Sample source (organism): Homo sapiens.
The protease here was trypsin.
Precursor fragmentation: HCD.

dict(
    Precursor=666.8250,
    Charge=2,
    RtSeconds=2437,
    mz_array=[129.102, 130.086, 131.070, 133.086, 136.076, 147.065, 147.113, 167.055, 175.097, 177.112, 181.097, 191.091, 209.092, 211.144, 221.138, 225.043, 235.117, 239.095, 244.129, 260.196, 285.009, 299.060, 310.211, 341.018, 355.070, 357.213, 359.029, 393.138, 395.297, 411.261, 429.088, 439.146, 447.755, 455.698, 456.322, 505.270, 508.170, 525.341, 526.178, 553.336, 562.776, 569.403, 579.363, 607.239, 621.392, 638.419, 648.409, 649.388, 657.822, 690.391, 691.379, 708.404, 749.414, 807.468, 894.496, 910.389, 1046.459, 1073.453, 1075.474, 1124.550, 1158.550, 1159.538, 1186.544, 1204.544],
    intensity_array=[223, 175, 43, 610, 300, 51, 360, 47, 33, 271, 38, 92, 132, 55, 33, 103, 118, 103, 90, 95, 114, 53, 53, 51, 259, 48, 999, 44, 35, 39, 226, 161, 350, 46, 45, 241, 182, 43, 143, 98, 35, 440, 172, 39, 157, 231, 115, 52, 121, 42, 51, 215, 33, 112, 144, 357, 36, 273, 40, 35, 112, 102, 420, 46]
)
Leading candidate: (pyro)-QPDDSVERYLK
How sure: 99%
Modifications: cyclisation to pyroglutamate on the N-terminus
Chemical formula: C58H89N15O21
Theoretical neutral mass: 1331.6357 Da
Error: -0.2 ppm
Source protein: Tyrosine--tRNA ligase, mitochondrial (YARS2, Q9Y2Z4)
Residues: 309-319
Organism: Homo sapiens
Order not shown by the fragments: Q1-P2
Labelled peaks:
147.113,y1
260.196,y2
579.363,y4
708.404,y5
807.468,y6
894.496,y7
447.755,y7++
505.270,y8++
1124.550,y9
209.092,b2
439.146,b4
526.178,b5
910.389,b8
455.698,b8++
1073.453,b9
1186.544,b10
129.102,y1-H2O
130.086,y1-NH3
690.391,y5-H2O
691.379,y5-NH3
508.170,b5-H2O
607.239,b6-H2O
181.097,a2
657.822,prec-H2O++
136.076,immonium Y